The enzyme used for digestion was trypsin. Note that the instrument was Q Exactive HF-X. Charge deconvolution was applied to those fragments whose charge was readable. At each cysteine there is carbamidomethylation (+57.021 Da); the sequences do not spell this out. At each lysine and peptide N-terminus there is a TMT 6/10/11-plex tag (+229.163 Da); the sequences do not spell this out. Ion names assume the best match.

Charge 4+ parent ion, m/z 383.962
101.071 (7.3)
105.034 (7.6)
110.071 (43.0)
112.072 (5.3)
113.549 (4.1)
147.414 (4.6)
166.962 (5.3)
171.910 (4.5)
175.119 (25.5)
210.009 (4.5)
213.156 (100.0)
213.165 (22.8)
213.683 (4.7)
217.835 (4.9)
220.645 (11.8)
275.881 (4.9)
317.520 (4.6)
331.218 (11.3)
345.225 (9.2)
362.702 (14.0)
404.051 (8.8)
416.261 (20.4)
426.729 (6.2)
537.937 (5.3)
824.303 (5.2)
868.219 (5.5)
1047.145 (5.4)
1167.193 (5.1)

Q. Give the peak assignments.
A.
175.119: y1 +R
345.225: y3 +AV
416.261: y4 +A
331.218: b1 +T
362.702: b4 2+ +HQQ
426.729: b5 2+ +Q
101.071: Imm-Q
110.071: Imm-H

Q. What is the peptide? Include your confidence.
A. THQQQHQAAVR
Est. probability: 0.99

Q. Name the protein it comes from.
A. Zinc finger protein 574 (ZNF574, Q6ZN55), residues 843 to 853.